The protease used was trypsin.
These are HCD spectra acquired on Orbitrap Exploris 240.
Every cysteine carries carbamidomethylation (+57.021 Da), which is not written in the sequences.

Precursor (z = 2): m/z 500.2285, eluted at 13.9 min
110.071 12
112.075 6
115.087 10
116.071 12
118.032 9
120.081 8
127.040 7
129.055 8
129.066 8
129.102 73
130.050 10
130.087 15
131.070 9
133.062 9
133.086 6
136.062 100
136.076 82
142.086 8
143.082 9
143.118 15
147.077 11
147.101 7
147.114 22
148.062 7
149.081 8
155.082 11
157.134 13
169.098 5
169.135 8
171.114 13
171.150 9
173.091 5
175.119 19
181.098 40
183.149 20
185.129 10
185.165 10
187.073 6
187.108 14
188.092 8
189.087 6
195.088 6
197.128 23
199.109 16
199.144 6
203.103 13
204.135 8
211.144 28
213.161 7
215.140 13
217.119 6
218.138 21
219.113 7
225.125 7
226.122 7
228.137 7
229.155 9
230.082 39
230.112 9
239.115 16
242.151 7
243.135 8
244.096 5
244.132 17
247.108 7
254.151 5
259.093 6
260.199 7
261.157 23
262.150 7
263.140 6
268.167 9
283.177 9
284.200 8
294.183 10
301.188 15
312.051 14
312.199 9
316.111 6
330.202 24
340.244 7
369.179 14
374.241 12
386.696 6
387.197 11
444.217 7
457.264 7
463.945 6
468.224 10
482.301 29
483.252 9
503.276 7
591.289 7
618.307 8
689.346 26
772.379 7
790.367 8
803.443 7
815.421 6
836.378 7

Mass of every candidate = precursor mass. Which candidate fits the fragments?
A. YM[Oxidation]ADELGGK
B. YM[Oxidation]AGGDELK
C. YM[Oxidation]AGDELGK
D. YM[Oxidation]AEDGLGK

It's A: YM[Oxidation]ADELGGK. Matched b and y ions stand at 8 for A, 5 for B, 5 for C and 6 for D.

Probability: 99%
Ion assignments: y1-H2O at 129.10 | y1-NH3 at 130.09 | imm Y at 136.08 | y1 at 147.11 | y2-NH3 at 187.11 | y2 at 204.14 | y5-H2O²⁺ at 243.14 | y3-NH3 at 244.13 | b2-CH4SO at 247.11 | y3 at 261.16 | y4 at 374.24 | parent-CH4SO²⁺ at 468.22 | y5 at 503.28 | y6 at 618.31 | y7 at 689.35 | y8 at 836.38